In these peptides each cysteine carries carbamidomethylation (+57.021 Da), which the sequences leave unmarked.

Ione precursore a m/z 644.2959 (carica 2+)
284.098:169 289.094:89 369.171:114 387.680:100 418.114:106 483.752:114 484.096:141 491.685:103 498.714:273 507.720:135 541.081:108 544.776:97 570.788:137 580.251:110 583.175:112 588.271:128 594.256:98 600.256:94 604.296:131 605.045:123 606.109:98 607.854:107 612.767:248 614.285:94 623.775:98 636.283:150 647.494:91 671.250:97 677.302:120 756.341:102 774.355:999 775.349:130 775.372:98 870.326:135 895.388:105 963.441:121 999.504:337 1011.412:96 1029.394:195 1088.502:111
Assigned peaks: [(580.251, "y4"), (677.302, "y5 +P"), (774.355, "y6 +P"), (387.680, "y6++"), (999.504, "y8 +PK"), (289.094, "b2 +CQ"), (594.256, "b5-NH3"), (418.114, "int(PCC)")]
Candidate: CQPKPPCCIK - 80%

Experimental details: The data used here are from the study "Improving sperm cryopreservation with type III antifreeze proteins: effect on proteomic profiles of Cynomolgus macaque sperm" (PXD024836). Sample conditions: organism: Macaca fascicularis; material: sperm. Proteins were proteolysed with trypsin. Tandem mass spectra were obtained on timsTOF Pro.